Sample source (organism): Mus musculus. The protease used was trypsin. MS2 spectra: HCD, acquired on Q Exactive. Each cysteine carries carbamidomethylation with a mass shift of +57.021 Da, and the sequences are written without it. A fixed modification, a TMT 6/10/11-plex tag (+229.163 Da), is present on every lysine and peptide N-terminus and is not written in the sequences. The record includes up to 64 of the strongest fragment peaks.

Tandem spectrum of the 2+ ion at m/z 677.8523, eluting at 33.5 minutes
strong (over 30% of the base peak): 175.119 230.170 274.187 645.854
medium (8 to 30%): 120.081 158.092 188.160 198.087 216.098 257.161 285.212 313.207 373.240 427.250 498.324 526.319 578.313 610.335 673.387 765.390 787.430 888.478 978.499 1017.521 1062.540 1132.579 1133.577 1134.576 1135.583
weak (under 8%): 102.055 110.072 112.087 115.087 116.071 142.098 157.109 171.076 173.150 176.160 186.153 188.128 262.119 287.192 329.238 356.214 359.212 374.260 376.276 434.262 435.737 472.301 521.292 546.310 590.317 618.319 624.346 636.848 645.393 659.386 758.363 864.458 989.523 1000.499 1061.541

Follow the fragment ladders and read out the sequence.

The 2+ precursor at m/z 677.8523 corresponds to a neutral mass of 1353.690 Da.

y series, C-terminal end first, starting from the mass of water plus a proton (19.018):
y1 175.119: +156.101 = R
y2 274.187: +99.068 = V
y? 618.319: +344.132 = a gap, not read here
y? 765.390: +147.071 = F
y? 864.458: +99.068 = V
y? 978.499: +114.041 = N
End of the y ladder to MH+: 376.20 = M(+15.99) with the terminal +229.16

From these steps alone: M[+15.9949]NVF<344.132>VR.

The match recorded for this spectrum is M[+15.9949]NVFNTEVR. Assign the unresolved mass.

344.132 = NTE (calculated 344.133)
Calculated mass 1353.691 Da; observed 1353.690 Da.

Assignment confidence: confident, 99%
Fragment ions: {"175.119": "y1", "274.187": "y2", "618.319": "y5", "765.390": "y6", "864.458": "y7", "978.499": "y8", "590.317": "b3", "157.109": "y1-18", "158.092": "y1-17", "257.161": "y2-17", "427.250": "b2-64", "526.319": "b3-64", "673.387": "b4-64", "787.430": "b5-64", "888.478": "b6-64", "1017.521": "b7-64", "645.854": "parent-64(2+)", "102.055": "immonium E", "112.087": "immonium R-17", "120.081": "immonium F", "230.170": "tag ion"}